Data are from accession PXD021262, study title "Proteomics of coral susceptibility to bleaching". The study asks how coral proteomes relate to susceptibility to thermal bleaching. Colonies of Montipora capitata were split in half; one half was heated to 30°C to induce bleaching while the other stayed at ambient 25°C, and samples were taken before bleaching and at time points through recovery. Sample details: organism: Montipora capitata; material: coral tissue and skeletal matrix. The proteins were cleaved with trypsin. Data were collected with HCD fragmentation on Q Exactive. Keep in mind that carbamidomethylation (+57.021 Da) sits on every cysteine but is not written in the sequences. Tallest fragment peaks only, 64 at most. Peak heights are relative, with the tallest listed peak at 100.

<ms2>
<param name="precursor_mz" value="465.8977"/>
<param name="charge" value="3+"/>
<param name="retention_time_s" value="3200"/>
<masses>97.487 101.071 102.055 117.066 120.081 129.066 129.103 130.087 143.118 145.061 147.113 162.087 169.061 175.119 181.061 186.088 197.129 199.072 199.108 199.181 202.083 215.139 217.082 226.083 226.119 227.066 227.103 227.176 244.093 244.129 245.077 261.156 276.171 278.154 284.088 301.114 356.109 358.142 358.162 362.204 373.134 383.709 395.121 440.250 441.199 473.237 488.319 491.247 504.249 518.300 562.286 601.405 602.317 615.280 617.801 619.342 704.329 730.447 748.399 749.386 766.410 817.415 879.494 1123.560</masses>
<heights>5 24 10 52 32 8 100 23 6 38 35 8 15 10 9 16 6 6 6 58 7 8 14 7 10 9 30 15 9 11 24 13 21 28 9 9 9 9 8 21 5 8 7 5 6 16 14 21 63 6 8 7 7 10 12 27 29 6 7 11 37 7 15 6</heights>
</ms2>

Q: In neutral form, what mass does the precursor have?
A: 1394.671 Da, found by subtracting 1.00728 from the m/z and multiplying the difference by 3.

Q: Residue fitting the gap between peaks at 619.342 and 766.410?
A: The gap is 147.068, which matches phenylalanine (F), residue mass 147.068.

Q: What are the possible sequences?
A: SGQEDIFKETNK 0.99

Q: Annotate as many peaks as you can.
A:
| m/z | ion |
|---|---|
| 147.113 | y1 |
| 261.156 | y2 |
| 362.204 | y3 |
| 491.247 | y4 |
| 619.342 | y5 |
| 766.410 | y6 |
| 383.709 | y6^2 |
| 879.494 | y7 |
| 440.250 | y7^2 |
| 1123.560 | y9 |
| 562.286 | y9^2 |
| 145.061 | b2 |
| 129.103 | y1-18 |
| 130.087 | y1-17 |
| 244.129 | y2-17 |
| 473.237 | y4-18 |
| 602.317 | y5-17 |
| 748.399 | y6-18 |
| 749.386 | y6-17 |
| 617.801 | y10-17^2 |
| 117.066 | a2 |
| 358.162 | int(EDI) |
| 373.134 | int(QED) |
| 518.300 | int(IFKE) |
| 101.071 | imm(Q) |
| 102.055 | imm(E) |
| 120.081 | imm(F) |

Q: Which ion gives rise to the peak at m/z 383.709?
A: It is y6^2 at m/z 383.709: the last 6 residues (FKETNK), charge 2+.

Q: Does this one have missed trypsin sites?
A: Yes: after K8 (1 in all).

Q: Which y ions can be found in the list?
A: y1, y2, y3, y4, y5, y6, y7 and y9.

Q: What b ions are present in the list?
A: b2.